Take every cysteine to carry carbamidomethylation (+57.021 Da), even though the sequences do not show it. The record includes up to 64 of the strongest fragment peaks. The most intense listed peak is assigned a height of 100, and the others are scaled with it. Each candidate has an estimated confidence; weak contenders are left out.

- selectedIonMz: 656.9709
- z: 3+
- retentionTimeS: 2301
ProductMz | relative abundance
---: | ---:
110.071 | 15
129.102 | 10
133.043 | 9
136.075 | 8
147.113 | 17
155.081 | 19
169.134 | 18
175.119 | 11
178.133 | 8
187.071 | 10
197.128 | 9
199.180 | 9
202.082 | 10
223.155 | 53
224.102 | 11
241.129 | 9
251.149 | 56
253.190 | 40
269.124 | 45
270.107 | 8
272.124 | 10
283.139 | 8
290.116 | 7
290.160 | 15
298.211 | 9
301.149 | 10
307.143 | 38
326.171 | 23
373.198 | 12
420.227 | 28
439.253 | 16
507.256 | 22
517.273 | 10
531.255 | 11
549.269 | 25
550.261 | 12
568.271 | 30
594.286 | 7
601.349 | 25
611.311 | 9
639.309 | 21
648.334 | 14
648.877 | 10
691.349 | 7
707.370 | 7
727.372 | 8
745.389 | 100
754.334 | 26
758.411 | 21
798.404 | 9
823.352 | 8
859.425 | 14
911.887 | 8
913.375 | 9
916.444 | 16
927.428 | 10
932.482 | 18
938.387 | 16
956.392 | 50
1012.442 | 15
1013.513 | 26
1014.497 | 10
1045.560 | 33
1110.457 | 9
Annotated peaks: 147.113 -> y1, 307.143 -> y2, 420.227 -> y3, 549.269 -> y4, 648.334 -> y5, 745.389 -> y6, 373.198 -> y6++, 859.425 -> y7, 916.444 -> y8, 1013.513 -> y9, 507.256 -> y9++, 251.149 -> b2, 568.271 -> b5, 639.309 -> b6, 754.334 -> b7, 956.392 -> b9, 1110.457 -> b11, 129.102 -> y1-H2O, 290.116 -> y2-NH3, 531.255 -> y4-H2O, 727.372 -> y6-H2O, 550.261 -> b5-H2O, 823.352 -> b8-H2O, 938.387 -> b9-H2O, 223.155 -> a2, 611.311 -> a6, 155.081 -> int. PG, 169.134 -> int. PV-CO, 187.071 -> int. AD, 197.128 -> int. PV, 269.124 -> int. PGN, 270.107 -> int. DPG, 326.171 -> int. PVE, 439.253 -> int. PVEL, 594.286 -> int. PGNPVE, 110.071 -> imm H, 133.043 -> imm C(cam)
Plausible peptides:
1. HITSEADSDPGNPVELCK 0.99
Monoisotopic mass: 1967.8895 Da | Precursor error: +0.7 ppm | Protein: Shugoshin 2 (SGO2, Q562F6) | Observed mass: 1967.891 Da

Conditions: The sample material stems from Homo sapiens. Recorded for this sample: clinical group: histologically normal; time: adult; material: testis; extract: basic reversed-phase peptide fractionation; method: basic reversed-phase fractionation, LTQ Orbitrap Elite; fraction: 18. The protein sample was treated with trypsin for digestion. Ion dissociation was performed by HCD.